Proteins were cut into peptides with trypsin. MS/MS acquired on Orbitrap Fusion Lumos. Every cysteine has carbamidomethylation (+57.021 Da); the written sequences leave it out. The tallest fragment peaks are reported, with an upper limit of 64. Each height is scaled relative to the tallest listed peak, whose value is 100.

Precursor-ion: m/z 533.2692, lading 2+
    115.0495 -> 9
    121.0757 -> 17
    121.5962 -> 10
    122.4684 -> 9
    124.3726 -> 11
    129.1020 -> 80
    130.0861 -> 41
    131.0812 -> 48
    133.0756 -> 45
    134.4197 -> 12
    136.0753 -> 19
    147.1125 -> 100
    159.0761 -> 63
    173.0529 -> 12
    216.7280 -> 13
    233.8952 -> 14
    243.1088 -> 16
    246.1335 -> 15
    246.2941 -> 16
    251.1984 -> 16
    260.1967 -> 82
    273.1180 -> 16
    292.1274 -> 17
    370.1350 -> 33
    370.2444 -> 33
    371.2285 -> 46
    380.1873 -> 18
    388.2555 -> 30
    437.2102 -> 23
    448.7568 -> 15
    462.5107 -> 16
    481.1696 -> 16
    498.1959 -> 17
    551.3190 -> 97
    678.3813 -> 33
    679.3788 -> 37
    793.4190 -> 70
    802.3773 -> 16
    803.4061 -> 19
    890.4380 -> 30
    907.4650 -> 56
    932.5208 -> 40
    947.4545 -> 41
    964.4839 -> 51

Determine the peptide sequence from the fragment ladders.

Converting the precursor at m/z 533.2692 (2+) to neutral mass gives 1064.524 Da.

y ions in order from the C-terminus, measured from water plus a proton (19.018):
y1 147.1125: +128.0947 = K
y2 260.1967: +113.0842 = L/I
y3 388.2555: +128.0588 = Q
y4 551.3190: +163.0635 = Y
y5 679.3788: +128.0598 = Q
y6 793.4190: +114.0402 = N
y7 907.4650: +114.0460 = N
y8 964.4839: +57.0189 = G
Spacing between the final y ion and MH+: 101.05 = T

The b series goes from the N-terminus, and its starting value is a proton (1.007):
b2 159.0761: +158.0688 = perhaps A + S, or G + T (order unknown)
b3 273.1180: +114.0419 = N

The match is TGNNQYQLK (calculated mass 1064.525 Da). Telling L from I takes more than these masses.

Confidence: firm, 99%
Fragment ions:
ion	m/z
y1+	147.1125
y2+	260.1967
y3+	388.2555
y4+	551.3190
y5+	679.3788
y6+	793.4190
y7+	907.4650
y8+	964.4839
b2+	159.0761
b3+	273.1180
y1-H2O+	129.1020
y1-NH3+	130.0861
y3-H2O+	370.2444
y3-NH3+	371.2285
y7-NH3+	890.4380
y8-NH3+	947.4545
b4-NH3+	370.1350
b5-NH3+	498.1959
a2+	131.0812
internal NQ	243.1088
internal QY	292.1274
imm. Y	136.0753